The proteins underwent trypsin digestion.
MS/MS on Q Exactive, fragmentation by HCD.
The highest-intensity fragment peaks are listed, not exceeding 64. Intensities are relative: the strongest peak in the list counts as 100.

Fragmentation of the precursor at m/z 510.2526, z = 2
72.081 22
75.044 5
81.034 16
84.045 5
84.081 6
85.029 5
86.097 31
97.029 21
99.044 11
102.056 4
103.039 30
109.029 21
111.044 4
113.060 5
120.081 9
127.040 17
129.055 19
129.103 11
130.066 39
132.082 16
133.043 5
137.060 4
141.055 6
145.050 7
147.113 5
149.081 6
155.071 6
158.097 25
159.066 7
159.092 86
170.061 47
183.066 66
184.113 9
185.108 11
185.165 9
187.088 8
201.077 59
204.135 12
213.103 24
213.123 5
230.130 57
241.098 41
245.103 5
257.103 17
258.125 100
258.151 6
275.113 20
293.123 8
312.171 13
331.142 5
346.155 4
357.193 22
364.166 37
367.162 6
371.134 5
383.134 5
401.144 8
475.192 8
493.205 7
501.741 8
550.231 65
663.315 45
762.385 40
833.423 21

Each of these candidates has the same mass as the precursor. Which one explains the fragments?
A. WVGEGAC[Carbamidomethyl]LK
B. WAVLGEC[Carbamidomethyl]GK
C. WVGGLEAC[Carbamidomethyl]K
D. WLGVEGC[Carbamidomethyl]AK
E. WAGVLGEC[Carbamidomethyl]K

B: WAVLGEC[Carbamidomethyl]GK. Looking at matched b and y ions, we get 2 for A, 10 for B, 2 for C, 4 for D and 5 for E.

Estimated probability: 0.99
Ion assignments:
72.081,immonium V
84.045,immonium E-H2O
84.081,immonium K-NH3
86.097,immonium L/I
102.056,immonium E
129.103,y1-H2O
133.043,immonium C(cam)
147.113,y1
159.092,immonium W
204.135,y2
230.130,a2
258.125,b2
346.155,y3-H2O
357.193,b3
364.166,y3
493.205,y4
501.741,precursor-NH3++
550.231,y5
663.315,y6
762.385,y7
833.423,y8